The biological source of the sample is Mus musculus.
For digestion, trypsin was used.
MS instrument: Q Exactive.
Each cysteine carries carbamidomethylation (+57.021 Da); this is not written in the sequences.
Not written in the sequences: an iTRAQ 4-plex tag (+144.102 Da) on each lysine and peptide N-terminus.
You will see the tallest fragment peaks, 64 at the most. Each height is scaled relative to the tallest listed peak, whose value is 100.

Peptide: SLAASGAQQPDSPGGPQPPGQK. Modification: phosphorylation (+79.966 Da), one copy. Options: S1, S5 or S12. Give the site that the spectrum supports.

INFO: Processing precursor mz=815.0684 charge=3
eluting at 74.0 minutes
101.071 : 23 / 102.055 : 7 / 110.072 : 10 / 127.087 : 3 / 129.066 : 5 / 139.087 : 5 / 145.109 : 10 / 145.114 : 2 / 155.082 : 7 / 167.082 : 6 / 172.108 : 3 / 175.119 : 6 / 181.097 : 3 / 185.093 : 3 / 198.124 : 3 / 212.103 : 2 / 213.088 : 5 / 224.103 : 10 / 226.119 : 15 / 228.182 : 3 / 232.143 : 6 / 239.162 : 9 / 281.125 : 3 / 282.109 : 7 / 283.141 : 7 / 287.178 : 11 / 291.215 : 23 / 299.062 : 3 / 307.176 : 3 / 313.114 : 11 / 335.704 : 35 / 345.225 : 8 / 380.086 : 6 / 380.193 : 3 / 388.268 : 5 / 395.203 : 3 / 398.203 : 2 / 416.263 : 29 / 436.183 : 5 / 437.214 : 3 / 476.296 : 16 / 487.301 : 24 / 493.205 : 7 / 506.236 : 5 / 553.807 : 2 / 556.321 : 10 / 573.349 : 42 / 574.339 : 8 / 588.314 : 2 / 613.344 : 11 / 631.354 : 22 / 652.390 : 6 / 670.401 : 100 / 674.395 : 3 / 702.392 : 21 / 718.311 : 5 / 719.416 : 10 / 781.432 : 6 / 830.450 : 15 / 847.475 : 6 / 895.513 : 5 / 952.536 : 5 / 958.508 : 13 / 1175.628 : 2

Putting the modification on S12 matches b6 at 631.354, b7 at 702.392 and b8 at 830.450; putting it on S5 does not. b3 at 416.263, b4 at 487.301 and b6 at 631.354 will fit S12 but will not fit S1. Result: site S12, SLAASGAQQPDS[+79.9663]PGGPQPPGQK.

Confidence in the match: almost certain, 99%
Assignments: y5 (670.401); y4 (573.349); y5^2 (335.704); b3 (416.263); b4 (487.301); imm. Q (101.071); y1 (291.215); b6 (631.354); b7 (702.392); y3 (476.296); b8 (830.450); QP internal (226.119); b9 (958.508); y4^2 (287.178); b6-18 (613.344); cleaved tag (145.109); b5-18 (556.321); b2 (345.225); GPQ internal (283.141); PG internal (155.082); y6-17 (781.432); b1 (232.143); PDS[+79.9663] internal (380.086); a3 (388.268); y7 (895.513); GA internal (129.066); PD internal (213.088); y8 (952.536); PD-28 internal (185.093); a7 (674.395); QP-28 internal (198.124); GPQP internal (380.193); PGGPQ internal (437.214); PG-28 internal (127.087); PGG internal (212.103); y11-98^2 (588.314); y11-98 (1175.628); y10^2 (553.807)